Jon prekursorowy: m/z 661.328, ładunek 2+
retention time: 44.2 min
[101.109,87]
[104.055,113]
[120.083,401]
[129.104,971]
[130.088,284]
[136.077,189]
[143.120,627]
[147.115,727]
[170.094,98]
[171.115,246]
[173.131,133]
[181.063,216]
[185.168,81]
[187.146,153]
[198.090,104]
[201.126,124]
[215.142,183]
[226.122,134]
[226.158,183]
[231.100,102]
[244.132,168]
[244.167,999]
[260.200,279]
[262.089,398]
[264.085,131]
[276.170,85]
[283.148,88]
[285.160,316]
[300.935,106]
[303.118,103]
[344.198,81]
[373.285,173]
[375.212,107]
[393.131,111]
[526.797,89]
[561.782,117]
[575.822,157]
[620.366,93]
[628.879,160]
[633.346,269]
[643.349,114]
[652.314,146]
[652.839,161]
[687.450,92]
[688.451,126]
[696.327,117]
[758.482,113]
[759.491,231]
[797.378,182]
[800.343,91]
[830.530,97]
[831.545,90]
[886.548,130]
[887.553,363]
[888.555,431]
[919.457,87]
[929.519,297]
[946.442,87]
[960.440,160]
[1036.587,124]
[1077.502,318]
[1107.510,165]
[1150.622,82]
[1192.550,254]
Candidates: {"ITFYTGEAEYK": "99%"}
Mods: none
Chemical formula: C62H88N12O20
Calculated mass: 1320.6238 Da
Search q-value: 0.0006
Neutral mass: 1320.641 Da
Order taken from the database: I1-T2, G6-Y10
Peak identities: K immonium = 101.109, F immonium = 120.083, y1-H2O = 129.104, y1-NH3 = 130.088, Y immonium = 136.077, y1 = 147.115, a2 = 187.146, b2 = 215.142, b3-H2O = 344.198, precursor-H2O++ = 652.314, y6 = 696.327, y7 = 797.378, y8 = 960.440, y9 = 1107.510

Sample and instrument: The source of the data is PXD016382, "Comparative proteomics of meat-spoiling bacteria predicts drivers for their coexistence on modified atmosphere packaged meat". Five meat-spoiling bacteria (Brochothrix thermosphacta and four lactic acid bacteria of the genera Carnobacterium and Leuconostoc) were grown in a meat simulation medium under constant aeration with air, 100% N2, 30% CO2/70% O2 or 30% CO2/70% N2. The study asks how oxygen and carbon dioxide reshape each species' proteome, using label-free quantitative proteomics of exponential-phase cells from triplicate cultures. Sample details: material: bacterial cells; medium: meat simulation medium; time: exponential growth phase. Protease used: trypsin. Acquisition details: instrument Q Exactive HF-X, fragmentation HCD.